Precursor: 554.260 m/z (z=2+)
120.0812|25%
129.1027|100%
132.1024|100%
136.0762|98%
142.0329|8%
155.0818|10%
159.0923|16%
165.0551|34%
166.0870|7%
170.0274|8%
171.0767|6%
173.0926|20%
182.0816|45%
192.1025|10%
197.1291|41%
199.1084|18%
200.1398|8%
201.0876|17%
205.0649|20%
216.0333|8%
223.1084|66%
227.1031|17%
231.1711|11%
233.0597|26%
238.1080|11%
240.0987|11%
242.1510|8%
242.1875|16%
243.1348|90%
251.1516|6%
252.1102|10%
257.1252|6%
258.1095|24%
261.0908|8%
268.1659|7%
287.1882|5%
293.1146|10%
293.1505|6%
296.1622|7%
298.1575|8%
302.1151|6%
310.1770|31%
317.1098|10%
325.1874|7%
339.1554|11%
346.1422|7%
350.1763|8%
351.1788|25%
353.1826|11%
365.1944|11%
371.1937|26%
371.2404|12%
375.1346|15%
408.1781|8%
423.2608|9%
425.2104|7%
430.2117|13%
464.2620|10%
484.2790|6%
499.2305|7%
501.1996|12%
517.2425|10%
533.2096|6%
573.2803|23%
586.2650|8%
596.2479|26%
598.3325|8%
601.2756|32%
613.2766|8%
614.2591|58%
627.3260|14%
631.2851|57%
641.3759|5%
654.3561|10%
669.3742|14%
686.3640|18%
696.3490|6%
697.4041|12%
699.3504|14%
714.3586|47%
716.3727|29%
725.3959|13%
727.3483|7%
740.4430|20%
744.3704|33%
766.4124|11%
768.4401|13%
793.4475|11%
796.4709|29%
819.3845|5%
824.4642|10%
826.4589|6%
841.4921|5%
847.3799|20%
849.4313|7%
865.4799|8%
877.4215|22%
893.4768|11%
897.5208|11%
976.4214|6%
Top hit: KWDSNICEL
Conf.: 0.99
Molecular formula: C48H74N12O16S
Bonds covered: 6 of 8
Order not fixed by the main ion series: K1-D3
Marked peaks: [(132.1024, "y1"), (159.0923, "imm. W"), (243.1348, "y2-18"), (287.1882, "a2"), (298.1575, "b2-17"), (317.1098, "int(DSN)"), (346.1422, "y3-18"), (430.2117, "b3"), (499.2305, "b4-18"), (517.2425, "b4"), (613.2766, "b5-18"), (614.2591, "b5-17"), (631.2851, "b5"), (716.3727, "a6"), (727.3483, "b6-17"), (744.3704, "b6"), (819.3845, "a7"), (847.3799, "b7"), (976.4214, "b8")]

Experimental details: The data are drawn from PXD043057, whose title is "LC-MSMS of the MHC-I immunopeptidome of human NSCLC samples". The sample was taken from Homo sapiens. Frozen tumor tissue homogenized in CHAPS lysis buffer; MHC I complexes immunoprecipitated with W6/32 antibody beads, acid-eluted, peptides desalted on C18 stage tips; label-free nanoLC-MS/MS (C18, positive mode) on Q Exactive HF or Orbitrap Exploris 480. Sample conditions: material: lung tumor tissue; clinical group: non-small cell lung carcinoma; extract: MHC class I immunoprecipitation (W6/32), eluted peptides. These are peptides measured without any protease digest.